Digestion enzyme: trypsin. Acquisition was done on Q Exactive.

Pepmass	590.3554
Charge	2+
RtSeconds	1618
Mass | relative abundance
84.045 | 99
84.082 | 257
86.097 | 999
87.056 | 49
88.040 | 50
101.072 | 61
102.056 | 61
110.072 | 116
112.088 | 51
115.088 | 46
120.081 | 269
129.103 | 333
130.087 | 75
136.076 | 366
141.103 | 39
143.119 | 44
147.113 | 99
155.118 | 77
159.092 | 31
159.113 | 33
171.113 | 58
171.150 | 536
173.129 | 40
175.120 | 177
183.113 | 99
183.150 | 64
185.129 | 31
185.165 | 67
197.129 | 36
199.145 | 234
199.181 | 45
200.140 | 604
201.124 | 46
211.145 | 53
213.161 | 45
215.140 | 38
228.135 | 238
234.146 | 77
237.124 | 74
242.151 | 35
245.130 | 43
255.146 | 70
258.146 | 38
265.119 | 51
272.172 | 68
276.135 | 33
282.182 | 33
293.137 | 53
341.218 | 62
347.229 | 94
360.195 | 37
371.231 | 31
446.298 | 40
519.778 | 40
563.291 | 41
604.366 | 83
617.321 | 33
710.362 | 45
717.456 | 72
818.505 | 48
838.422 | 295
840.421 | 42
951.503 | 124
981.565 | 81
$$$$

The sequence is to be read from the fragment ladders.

Neutral precursor mass: 1178.696 Da, from m/z 590.3554 at charge 2+.

y-ion series, C-terminus onward, starting at 19.018 (water plus a proton):
y1 147.113: +128.095 = K
y2 234.146: +87.033 = S
y3 347.229: +113.083 = L/I
y4 446.298: +99.069 = V
y6 604.366: +158.068 = tentatively A + S, or G + T, order unknown
y7 717.456: +113.090 = L/I
y8 818.505: +101.049 = T
y9 981.565: +163.060 = Y
Final y -> MH+: 198.14 = maybe V + V

So far the sequence reads <198.14>YTL<158.068>VLSK, with masses in place of the unread parts. I and L are not distinguished.

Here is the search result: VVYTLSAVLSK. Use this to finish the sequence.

VV weighs 198.137, for the gap of 198.14.
SA weighs 158.069, for the gap of 158.068.
Calculated mass 1178.691 Da; observed 1178.696 Da.

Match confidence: high, 99%
Explained peaks:
y1	147.113
y2	234.146
y3	347.229
y4	446.298
y6	604.366
y7	717.456
y8	818.505
y9	981.565
b2	199.145
y1-H2O	129.103
y1-NH3	130.087
a2	171.150
internal SAV	258.146
internal LSAV	371.231
imm. K-NH3	84.082
imm. L/I	86.097
imm. Y	136.076